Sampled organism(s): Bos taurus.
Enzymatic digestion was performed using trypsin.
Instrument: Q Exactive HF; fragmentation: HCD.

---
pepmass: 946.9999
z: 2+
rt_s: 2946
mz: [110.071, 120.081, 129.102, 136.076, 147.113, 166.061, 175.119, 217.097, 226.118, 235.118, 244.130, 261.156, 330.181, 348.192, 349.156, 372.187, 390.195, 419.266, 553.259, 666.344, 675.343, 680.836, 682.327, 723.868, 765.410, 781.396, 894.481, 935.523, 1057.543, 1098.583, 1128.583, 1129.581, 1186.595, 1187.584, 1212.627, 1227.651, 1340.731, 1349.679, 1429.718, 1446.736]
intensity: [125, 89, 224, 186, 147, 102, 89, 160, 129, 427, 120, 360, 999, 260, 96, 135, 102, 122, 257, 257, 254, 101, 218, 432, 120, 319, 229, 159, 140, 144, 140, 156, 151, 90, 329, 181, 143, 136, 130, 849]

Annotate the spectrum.
330.181 → b3-H2O+
1446.736 → y12+
723.868 → y12++
235.118 → int. PH
261.156 → y2+
1212.627 → y10+
348.192 → b3+
553.259 → y4+
666.344 → y5+
675.343 → y11++
129.102 → y1-H2O+
682.327 → int. PHNYGL
136.076 → immonium Y
1227.651 → b11+
217.097 → b2-H2O+
935.523 → y8+
1129.581 → b10+ 13C
147.113 → y1+
1098.583 → y9+
1340.731 → b12+
1128.583 → b10+
1349.679 → y11+
372.187 → y3-H2O+
1429.718 → y12-NH3+
110.071 → immonium H
244.130 → y2-NH3+
765.410 → y6+
390.195 → y3+
120.081 → immonium F

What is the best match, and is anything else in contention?
FSLVPHNYGLVLYENK
Confidence: high, 99%
Other candidates: none in contention

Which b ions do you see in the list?
b3, b10, b11 and b12.

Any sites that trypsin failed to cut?
None.

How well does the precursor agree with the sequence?
The error is +1.1 ppm relative to the theoretical m/z of 946.9989.

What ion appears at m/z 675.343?
The annotation at m/z 675.343 is y11++, which stands for the last 11 residues (HNYGLVLYENK), charge 2+.